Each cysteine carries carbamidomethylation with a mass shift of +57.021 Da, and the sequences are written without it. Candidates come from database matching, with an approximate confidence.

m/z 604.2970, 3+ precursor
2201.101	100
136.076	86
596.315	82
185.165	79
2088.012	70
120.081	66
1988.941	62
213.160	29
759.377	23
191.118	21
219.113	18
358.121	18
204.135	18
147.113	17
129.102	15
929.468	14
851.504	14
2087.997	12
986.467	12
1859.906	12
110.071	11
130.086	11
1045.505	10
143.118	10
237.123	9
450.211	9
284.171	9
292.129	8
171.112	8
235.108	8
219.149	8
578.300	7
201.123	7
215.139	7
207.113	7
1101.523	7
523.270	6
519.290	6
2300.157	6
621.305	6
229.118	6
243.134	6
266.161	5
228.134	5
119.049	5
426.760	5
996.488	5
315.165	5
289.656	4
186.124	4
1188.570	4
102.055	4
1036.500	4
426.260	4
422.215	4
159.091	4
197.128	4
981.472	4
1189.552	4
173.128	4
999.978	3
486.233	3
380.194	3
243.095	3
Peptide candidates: {"FAYAGLSGDGLYPGSAHK": 0.90}
PTMs: none; Explained intensity: 40%; Cleavages seen: 7 of 17; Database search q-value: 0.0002; Organism: Danio rerio; Measured neutral mass: 1809.869 Da; Stretches of unproven order: F1-A2, Y3-L6, G8-L11, P13-A16
Marked peaks: imm Y 136.076, y6 596.315, imm F 120.081, y7 759.377, a2 191.118, b2 219.113, y1 147.113, y1-H2O 129.102, imm H 110.071, y1-NH3 130.086, int PGSAH 450.211, y2 284.171, int YAG 292.129, y6-H2O 578.300, y11 1101.523, y2-H2O 266.161, int GLSG 315.165, y6-H2O²⁺ 289.656, y12 1188.570, y7²⁺ 380.194

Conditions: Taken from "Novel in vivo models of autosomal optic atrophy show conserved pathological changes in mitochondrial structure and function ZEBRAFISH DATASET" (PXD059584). The sample was sourced from Danio rerio. The sample: material: larval heads. Proteins were digested with trypsin. Acquisition instrument: Q Exactive. Fragment peaks have been charge-reduced to 1+ wherever their charge could be determined.